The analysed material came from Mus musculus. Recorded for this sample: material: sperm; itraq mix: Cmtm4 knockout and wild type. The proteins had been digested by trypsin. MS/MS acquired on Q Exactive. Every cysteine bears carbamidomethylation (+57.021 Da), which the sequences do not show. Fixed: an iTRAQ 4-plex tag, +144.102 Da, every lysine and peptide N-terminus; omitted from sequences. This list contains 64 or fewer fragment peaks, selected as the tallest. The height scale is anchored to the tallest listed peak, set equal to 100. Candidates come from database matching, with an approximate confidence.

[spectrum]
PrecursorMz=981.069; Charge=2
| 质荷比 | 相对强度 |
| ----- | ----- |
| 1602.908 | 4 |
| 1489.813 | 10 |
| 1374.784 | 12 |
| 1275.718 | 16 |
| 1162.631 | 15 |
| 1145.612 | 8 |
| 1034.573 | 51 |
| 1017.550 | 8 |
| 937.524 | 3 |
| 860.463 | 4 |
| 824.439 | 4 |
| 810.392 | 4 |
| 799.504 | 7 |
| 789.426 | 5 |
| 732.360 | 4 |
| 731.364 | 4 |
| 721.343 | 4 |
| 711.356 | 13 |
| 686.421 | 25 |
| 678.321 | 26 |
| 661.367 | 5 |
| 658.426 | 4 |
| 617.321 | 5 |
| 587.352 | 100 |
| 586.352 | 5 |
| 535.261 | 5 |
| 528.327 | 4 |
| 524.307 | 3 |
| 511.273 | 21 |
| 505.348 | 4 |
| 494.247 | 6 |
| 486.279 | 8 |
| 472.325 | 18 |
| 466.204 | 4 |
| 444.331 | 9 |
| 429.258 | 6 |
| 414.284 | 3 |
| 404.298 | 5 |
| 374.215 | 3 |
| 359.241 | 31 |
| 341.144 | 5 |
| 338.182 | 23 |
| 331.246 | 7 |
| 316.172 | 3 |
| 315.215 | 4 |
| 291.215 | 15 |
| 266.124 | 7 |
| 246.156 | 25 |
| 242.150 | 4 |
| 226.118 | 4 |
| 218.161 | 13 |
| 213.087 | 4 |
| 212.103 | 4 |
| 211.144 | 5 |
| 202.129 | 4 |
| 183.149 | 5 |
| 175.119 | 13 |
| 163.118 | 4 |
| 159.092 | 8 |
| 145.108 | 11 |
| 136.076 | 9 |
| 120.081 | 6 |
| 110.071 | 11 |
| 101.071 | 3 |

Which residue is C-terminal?
Arginine (R).

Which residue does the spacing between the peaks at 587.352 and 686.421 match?
Gap 99.069: valine (V), residue mass 99.068.

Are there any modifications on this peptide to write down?
None.

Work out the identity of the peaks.
175.12 = y1, 374.22 = y3, 511.27 = y4, 711.36 = y6, 824.44 = y7, 937.52 = y8, 1034.57 = y9, 1162.63 = y10, 1275.72 = y11, 1374.78 = y12, 1489.81 = y13, 1602.91 = y14, 246.16 = b1, 359.24 = b2, 472.33 = b3, 587.35 = b4, 686.42 = b5, 799.50 = b6, 494.25 = y4-NH3, 1017.55 = y9-NH3, 1145.61 = y10-NH3, 218.16 = a1, 331.25 = a2, 444.33 = a3, 658.43 = a5, 183.15 = internal PL-CO, 211.14 = internal PL, 226.12 = internal QP, 242.15 = internal LQ, 266.12 = internal HQ, 466.20 = internal AEHQ, 524.31 = internal PLIAE, 661.37 = internal PLIAEH, 101.07 = immonium Q, 110.07 = immonium H, 145.11 = tag ion

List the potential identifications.
TLIDVLQPLIAEHQAR
Confidence: 0.99
Lower-ranked matches: none found

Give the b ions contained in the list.
b1, b2, b3, b4, b5 and b6.

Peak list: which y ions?
y1, y3, y4, y6, y7, y8, y9, y10, y11, y12, y13 and y14.